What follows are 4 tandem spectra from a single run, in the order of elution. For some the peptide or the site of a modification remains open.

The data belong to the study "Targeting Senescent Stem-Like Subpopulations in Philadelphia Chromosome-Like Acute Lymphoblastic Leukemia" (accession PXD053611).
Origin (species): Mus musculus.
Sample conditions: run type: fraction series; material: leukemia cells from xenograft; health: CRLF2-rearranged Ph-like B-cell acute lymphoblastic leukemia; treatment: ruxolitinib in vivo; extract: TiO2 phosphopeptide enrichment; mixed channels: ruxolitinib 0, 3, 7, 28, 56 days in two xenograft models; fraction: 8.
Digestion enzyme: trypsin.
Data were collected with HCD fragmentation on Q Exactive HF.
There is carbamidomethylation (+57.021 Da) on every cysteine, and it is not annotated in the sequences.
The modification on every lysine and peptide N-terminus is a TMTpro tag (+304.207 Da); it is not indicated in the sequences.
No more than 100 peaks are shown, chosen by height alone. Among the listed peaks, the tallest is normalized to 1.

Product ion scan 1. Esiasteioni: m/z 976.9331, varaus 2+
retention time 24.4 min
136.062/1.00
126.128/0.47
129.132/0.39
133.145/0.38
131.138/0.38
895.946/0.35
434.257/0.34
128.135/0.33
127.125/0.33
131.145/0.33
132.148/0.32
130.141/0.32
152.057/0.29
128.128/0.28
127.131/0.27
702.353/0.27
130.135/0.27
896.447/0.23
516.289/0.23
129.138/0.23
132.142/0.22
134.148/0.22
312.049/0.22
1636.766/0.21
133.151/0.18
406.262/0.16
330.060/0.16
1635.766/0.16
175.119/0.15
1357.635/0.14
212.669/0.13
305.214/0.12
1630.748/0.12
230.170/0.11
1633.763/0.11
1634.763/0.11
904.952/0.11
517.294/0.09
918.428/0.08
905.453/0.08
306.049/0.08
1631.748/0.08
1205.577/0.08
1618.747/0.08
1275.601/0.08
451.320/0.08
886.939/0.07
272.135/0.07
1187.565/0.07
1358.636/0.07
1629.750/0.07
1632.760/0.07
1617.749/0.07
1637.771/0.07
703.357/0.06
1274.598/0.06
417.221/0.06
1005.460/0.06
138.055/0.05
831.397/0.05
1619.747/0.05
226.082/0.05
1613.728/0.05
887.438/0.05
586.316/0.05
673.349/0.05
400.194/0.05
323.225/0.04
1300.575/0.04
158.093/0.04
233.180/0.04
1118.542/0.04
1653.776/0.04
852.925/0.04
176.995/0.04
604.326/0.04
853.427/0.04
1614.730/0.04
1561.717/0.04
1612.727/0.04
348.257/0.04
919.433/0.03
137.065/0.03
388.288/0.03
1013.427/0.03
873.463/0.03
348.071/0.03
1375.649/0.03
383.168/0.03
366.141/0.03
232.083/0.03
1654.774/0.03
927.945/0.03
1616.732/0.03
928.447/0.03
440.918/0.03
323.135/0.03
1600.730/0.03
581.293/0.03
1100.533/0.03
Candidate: EM[Oxidation]S[Phospho]SLSSEGEVQNR
Confidence in the match: favoured, 80%
Lower-ranked matches: EM[Oxidation]SS[Phospho]LSSEGEVQNR [outside chance, 20%]
Same sequence; the site is what is uncertain.
Labelled peaks under the best match:
y1+	175.119
y3+	417.221
y4+	516.289
y6+	702.353
y7+	831.397
y8+	918.428
y9+	1005.460
y10+	1118.542
y11+	1205.577
b1+	434.257
b2+	581.293
y1-NH3+	158.093
y2-NH3+	272.135
y3-NH3+	400.194
y10-H2O+	1100.533
y11-H2O+	1187.565
y12-H3PO4+	1274.598
b2-CH4SO+	517.294
a1+	406.262
precursor-H3PO4++	927.945
intact tag	305.214
reporter	126.128
reporter	127.125
reporter	127.131
reporter	128.128
reporter	128.135
reporter	129.132
reporter	129.138
reporter	130.135
reporter	130.141
reporter	131.138
reporter	131.145
reporter	132.142
reporter	132.148
reporter	133.145
reporter	133.151
reporter	134.148
y6+ 13C	703.357
y8+ 13C	919.433
precursor-H3PO4++ 13C	928.447
y12-H3PO4+ 13C	1275.601

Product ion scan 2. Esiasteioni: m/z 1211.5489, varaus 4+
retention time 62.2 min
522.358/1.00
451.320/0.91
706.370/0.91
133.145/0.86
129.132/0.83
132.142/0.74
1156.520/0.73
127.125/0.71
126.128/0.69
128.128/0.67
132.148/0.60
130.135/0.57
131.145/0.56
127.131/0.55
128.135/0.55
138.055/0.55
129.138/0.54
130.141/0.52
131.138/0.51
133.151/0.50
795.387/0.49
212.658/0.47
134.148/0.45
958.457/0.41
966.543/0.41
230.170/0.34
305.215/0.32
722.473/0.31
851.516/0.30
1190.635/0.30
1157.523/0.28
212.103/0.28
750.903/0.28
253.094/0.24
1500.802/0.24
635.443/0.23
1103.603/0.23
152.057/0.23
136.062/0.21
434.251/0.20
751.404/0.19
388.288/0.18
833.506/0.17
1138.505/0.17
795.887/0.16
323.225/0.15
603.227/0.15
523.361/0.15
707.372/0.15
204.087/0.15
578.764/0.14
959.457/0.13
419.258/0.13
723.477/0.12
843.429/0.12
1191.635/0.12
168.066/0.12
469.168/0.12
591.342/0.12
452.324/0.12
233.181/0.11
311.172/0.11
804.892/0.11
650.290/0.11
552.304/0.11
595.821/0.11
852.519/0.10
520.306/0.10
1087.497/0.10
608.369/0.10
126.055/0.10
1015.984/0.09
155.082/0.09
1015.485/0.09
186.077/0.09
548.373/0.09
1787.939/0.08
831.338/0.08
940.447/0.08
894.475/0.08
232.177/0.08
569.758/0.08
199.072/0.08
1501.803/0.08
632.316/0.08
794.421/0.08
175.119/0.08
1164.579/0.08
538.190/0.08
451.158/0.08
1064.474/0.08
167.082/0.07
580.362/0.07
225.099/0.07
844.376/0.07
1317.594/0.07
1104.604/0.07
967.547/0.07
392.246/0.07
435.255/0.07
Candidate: NTADHDES[Phospho]PPRT[Phospho]PTGNAPSSESDIDISSPNVSHDESIAK
Confidence in the match: probable, 95%
PTMs: phosphorylation on S8 and phosphorylation on T12
Chemical formula: C182[13C]14H312N52[15N]4O82P2
Calculated mass: 4842.1792 Da
Precursor mass error: -2.6 ppm
Labelled peaks:
y1+	451.320
y2+	522.358
y3+	635.443
y4+	722.473
y5+	851.516
y6+	966.543
y7+	1103.603
y7++	552.304
y8+	1190.635
y8++	595.821
y11+	1500.802
y11++	750.903
y12++	794.421
y14+	1787.939
y14++	894.475
b1+	419.258
b2+	520.306
b3+	591.342
b4+	706.370
b5+	843.429
b6+	958.457
b7+	1087.497
y5-H2O+	833.506
b6-H2O+	940.447
b8-H3PO4+	1156.520
b8-H3PO4++	578.764
b12-H3PO4++	844.376
b17-H3PO4++	1064.474
internal PN	212.103
internal SH	225.099
internal DH	253.094
internal PNV	311.172
internal SHDE	469.168
internal PSSESD	603.227
internal PNVSHD	650.290
intact tag	305.215
reporter	126.128
reporter	127.125
reporter	127.131
reporter	128.128
reporter	128.135
reporter	129.132
reporter	129.138
reporter	130.135
reporter	130.141
reporter	131.138
reporter	131.145
reporter	132.142
reporter	132.148
reporter	133.145
reporter	133.151
reporter	134.148
y1+ 13C	452.324
y2+ 13C	523.361
b4+ 13C	707.372
y4+ 13C	723.477
y11++ 13C	751.404
y5+ 13C	852.519
b6+ 13C	959.457
y6+ 13C	967.547
y7+ 13C	1104.604
b8-H3PO4+ 13C	1157.523
y8+ 13C	1191.635
y11+ 13C	1501.803

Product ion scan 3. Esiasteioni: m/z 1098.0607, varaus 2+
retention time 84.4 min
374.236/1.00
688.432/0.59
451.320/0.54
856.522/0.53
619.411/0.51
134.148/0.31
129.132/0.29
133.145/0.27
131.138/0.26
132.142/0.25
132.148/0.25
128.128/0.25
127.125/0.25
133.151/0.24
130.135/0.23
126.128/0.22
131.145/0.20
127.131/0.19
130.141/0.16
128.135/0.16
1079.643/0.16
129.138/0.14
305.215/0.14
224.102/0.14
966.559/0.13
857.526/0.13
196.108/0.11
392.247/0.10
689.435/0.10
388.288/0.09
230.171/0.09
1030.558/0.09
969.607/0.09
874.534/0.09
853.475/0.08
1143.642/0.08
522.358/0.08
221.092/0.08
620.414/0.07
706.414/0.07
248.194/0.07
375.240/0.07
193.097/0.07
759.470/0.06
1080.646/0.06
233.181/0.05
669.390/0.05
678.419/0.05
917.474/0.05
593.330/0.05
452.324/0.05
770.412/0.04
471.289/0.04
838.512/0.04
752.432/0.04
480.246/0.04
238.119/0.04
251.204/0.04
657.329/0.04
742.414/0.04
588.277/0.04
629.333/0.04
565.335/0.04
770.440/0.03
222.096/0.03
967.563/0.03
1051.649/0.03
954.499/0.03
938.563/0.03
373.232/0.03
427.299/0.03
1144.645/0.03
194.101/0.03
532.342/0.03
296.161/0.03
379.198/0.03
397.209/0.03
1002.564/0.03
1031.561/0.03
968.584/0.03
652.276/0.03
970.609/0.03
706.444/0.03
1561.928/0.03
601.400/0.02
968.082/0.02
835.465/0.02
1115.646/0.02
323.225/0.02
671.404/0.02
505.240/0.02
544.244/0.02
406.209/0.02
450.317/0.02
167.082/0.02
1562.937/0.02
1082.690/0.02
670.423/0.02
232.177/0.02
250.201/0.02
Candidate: S[Phospho]PPTTM[Oxidation]LLPAS[Phospho]PAK
Confidence in the match: probable, 90%
PTMs: phosphorylation on S1, oxidation on M6 and phosphorylation on S11
Chemical formula: C79[13C]14H159N17[15N]4O32P2S
Calculated mass: 2194.1007 Da
Precursor mass error: +2.8 ppm
Labelled peaks:
y1+	451.320
y2+	522.358
y3+	619.411
y6+	954.499
y3-H2O+	601.400
y4-H3PO4+	688.432
y5-H3PO4+	759.470
y6-H3PO4+	856.522
y7-H3PO4+	969.607
y8-H3PO4+	1082.690
b2-H3PO4+	471.289
b4-H3PO4+	669.390
b5-H3PO4+	770.440
b6-H3PO4+	917.474
b7-H3PO4+	1030.558
b8-H3PO4+	1143.642
internal PPT	296.161
internal PPTT	397.209
internal PPTTM[Oxidation]	544.244
internal PPTTM[Oxidation]L	657.329
intact tag	305.215
reporter	126.128
reporter	127.125
reporter	127.131
reporter	128.128
reporter	128.135
reporter	129.132
reporter	129.138
reporter	130.135
reporter	130.141
reporter	131.138
reporter	131.145
reporter	132.142
reporter	132.148
reporter	133.145
reporter	133.151
reporter	134.148
y1+ 13C	452.324
y3+ 13C	620.414
y4-H3PO4+ 13C	689.435
y6-H3PO4+ 13C	857.526
y7-H3PO4+ 13C	970.609
b7-H3PO4+ 13C	1031.561
b8-H3PO4+ 13C	1144.645

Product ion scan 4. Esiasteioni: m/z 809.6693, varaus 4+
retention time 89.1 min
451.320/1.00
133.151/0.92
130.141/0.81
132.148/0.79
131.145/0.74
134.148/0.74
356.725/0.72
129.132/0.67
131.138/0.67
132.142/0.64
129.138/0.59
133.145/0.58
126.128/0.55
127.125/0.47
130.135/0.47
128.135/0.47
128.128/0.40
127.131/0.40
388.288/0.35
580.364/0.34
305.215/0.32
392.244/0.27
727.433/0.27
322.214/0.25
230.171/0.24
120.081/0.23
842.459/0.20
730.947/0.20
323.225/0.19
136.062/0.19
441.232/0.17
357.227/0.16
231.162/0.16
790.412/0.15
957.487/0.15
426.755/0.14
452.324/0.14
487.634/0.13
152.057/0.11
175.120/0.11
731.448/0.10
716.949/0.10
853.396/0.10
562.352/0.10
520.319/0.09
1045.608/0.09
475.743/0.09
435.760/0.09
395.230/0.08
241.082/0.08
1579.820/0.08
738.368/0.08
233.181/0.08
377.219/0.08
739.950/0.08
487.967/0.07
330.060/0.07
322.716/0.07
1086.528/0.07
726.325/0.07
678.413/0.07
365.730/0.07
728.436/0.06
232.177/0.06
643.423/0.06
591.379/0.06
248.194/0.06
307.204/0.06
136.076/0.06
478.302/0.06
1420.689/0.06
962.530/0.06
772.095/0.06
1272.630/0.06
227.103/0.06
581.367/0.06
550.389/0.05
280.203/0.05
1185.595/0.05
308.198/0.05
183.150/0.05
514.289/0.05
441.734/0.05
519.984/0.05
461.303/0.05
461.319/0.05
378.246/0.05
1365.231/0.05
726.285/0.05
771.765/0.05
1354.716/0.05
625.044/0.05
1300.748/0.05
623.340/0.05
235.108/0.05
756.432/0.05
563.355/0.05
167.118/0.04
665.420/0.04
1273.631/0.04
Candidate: RLS[Phospho]S[Phospho]ASTGKPPLSVEDDFEK
Confidence in the match: favoured, 75%
Lower-ranked matches: RLS[Phospho]SAS[Phospho]TGKPPLSVEDDFEK [outside chance, 15%]; RLS[Phospho]SAST[Phospho]GKPPLSVEDDFEK [outside chance, 10%]
Same sequence; the site is what is uncertain.
Labelled peaks under the best match:
y1+	451.320
y2+	580.364
y3+	727.433
y4+	842.459
y5+	957.487
y6+	1086.528
y7+	1185.595
y8+	1272.630
y11+	1579.820
y11++	790.412
b1+	461.319
b1++	231.162
y2-H2O+	562.352
b3-H3PO4+	643.423
b3-H3PO4++	322.214
b5-H3PO4++	441.232
internal PPL	308.198
internal PPLS	395.230
internal TGK	591.379
internal PPLSVE	623.340
internal STGK	678.413
immonium F	120.081
intact tag	305.215
reporter	126.128
reporter	127.125
reporter	127.131
reporter	128.128
reporter	128.135
reporter	129.132
reporter	129.138
reporter	130.135
reporter	130.141
reporter	131.138
reporter	131.145
reporter	132.142
reporter	132.148
reporter	133.145
reporter	133.151
reporter	134.148
b3-H3PO4++ 13C	322.716
b5-H3PO4++ 13C	441.734
y1+ 13C	452.324
y2-H2O+ 13C	563.355
y2+ 13C	581.367
y3+ 13C	728.436
y8+ 13C	1273.631